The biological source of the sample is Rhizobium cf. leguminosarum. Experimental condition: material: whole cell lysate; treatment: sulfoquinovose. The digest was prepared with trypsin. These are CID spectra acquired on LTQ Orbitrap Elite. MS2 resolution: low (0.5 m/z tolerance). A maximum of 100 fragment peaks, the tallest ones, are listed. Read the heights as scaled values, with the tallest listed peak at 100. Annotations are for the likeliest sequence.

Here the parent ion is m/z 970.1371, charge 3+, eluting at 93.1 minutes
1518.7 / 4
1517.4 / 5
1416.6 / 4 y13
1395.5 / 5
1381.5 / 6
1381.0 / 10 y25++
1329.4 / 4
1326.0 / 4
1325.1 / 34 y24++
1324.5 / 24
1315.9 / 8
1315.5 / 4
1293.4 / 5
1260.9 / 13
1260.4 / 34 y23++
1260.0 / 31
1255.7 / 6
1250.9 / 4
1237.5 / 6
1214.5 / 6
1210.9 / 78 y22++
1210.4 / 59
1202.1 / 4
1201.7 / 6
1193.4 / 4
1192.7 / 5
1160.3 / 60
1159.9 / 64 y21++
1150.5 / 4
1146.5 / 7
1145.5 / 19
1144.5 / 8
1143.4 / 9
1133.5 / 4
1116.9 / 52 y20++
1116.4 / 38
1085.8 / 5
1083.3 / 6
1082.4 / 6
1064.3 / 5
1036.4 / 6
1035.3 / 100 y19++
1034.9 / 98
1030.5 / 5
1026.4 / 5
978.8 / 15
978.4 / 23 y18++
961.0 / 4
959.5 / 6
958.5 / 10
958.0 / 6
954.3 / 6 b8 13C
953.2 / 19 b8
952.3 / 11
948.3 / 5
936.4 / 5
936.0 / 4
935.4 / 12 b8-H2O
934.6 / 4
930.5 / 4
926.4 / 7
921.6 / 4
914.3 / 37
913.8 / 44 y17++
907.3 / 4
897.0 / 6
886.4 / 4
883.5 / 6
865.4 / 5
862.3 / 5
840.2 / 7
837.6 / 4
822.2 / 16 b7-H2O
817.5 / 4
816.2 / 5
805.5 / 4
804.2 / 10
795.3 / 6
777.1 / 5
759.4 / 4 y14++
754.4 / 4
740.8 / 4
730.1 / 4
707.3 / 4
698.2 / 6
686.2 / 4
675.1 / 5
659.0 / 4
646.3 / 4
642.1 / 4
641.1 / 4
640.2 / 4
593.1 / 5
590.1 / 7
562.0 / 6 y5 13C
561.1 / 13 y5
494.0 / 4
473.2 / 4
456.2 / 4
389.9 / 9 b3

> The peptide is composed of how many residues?
The peptide is 26 residues long.

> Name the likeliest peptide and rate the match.
FIEVTSYLEPVITSDDTDNAHPAFAR [high]